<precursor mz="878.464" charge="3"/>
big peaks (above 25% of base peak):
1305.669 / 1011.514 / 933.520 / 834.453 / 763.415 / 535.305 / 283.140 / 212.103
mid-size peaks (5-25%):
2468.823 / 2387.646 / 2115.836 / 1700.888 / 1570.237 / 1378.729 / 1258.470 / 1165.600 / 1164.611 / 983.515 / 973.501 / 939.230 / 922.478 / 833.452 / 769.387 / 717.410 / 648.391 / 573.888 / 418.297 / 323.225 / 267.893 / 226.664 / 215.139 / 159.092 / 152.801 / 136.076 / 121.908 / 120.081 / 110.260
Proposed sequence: [TMTpro]-ETIDAVPNAIPGRTDIELEIY (0.90)
Modified residues: a TMTpro tag on the N-terminus
Chemical formula: C111[13C]7H190N26[15N]2O39
Theoretical neutral mass: 2632.3921 Da
Intensity explained: 47%
Backbone bonds with an ion: 6 of 20
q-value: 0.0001
Protein match: BUB3-interacting and GLEBS motif-containing protein ZNF207 (ZNF207, O43670)
Species: Homo sapiens
Order not shown by the fragments: E1-T2, P7-I10, P11-Y21
Peak identities:
136.076 → Imm-Y
283.140 → internal-PNA
535.305 → b2
648.391 → b3
763.415 → b4
834.453 → b5
933.520 → b6
1305.669 → y11
1700.888 → y15

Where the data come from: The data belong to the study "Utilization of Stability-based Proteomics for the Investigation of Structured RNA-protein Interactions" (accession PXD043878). Sampled organism(s): Homo sapiens. Conditions of this sample: strain: LNCaP; material: nuclear lysate. Proteolytic enzyme: trypsin. Instrument and fragmentation method: Orbitrap Exploris 480, HCD.